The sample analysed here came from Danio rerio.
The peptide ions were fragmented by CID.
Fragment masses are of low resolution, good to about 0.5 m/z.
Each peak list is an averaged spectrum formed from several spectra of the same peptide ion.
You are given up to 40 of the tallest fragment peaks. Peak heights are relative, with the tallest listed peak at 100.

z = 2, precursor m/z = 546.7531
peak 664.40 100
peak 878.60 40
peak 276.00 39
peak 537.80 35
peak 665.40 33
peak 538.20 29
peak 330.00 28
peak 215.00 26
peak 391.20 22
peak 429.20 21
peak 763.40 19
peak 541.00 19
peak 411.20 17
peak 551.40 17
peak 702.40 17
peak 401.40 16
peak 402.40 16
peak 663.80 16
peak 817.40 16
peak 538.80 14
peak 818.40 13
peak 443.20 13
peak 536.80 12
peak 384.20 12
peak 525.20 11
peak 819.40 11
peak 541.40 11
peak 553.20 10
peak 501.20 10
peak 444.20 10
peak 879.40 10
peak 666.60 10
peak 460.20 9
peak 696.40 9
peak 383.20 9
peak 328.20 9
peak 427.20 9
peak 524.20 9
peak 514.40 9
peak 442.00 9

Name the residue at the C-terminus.
That is arginine (R).

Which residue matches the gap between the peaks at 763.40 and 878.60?
The gap equals 115.20 and corresponds to aspartate (D), which has a residue mass of 115.03.

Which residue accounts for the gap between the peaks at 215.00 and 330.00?
Taking the difference yields 115.00, in agreement with aspartate (D), residue mass 115.03.

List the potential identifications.
VDDVIC[+57.0215]DTR
P(correct): 99%
Other contenders: none found

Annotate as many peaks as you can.
664.40,y5
878.60,y7
276.00,y2 or y4++
537.80,precursor-H2O++
665.40,y5 13C
330.00,b3
215.00,b2
391.20,y3
429.20,b4
763.40,y6
411.20,b4-H2O
551.40,y4
702.40,b6
817.40,b7
879.40,y7 13C
524.20,b5-H2O

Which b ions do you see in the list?
b2, b3, b4, b6 and b7.